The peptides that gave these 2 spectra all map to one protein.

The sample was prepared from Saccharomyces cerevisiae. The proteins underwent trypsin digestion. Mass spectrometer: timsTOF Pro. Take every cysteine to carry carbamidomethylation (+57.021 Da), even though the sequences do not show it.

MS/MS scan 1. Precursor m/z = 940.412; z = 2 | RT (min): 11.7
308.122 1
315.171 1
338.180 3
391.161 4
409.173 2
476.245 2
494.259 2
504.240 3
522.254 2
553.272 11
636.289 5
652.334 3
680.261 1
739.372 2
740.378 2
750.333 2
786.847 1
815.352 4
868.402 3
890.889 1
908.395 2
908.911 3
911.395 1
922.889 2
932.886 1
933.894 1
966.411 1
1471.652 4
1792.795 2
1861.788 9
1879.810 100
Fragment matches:
* 338.180 = y2+ +YR
* 553.272 = y4+ +TN
* 652.334 = y5+ +V
* 739.372 = y6+ +S
* 868.402 = y7+ +E
* 1471.652 = y12+
* 786.847 = y13++ +T
* 815.352 = y14++ +G
* 1792.795 = y15+ +Y
* 308.122 = b3+ +SYG
* 409.173 = b4+ +T
* 522.254 = b5+ +I
* 636.289 = b6+ +N
* 391.161 = b4-H2O+
* 504.240 = b5-H2O+
* 494.259 = a5+
* 1879.810 = parent+
Interpretation: SYGTINDM[+15.9949]NESVTNYR [99%]

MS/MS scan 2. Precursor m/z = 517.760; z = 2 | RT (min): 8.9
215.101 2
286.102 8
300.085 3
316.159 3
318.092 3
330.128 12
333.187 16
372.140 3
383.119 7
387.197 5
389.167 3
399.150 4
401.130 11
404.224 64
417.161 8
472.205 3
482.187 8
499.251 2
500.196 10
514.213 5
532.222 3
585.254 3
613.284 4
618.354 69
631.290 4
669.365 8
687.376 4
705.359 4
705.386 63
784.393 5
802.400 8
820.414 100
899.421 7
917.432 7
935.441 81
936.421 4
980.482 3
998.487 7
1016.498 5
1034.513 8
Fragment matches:
* 333.187 = y3+ +SAR
* 404.224 = y4+ +A
* 618.354 = y6+ +TL
* 705.386 = y7+ +S
* 820.414 = y8+ +D
* 935.441 = y9+ +D
* 215.101 = b2+ +VD
* 330.128 = b3+ +D
* 417.161 = b4+ +S
* 631.290 = b6+ +TL
* 316.159 = y3-NH3+
* 387.197 = y4-NH3+
* 687.376 = y7-H2O+
* 802.400 = y8-H2O+
* 917.432 = y9-H2O+
* 399.150 = b4-H2O+
* 500.196 = b5-H2O+
* 613.284 = b6-H2O+
* 389.167 = a4+
* 1034.513 = parent+
* 318.092 = int(DDS)
Interpretation: VDDSTLASAR [99%]

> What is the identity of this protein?
Autophagy-related protein 22 (ATG22, P25568).

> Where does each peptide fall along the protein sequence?
SYGTINDMNESVTNYR (2-17), VDDSTLASAR (271-280).

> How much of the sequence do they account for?
The protein has 528 residues and they cover 26 of them (5%).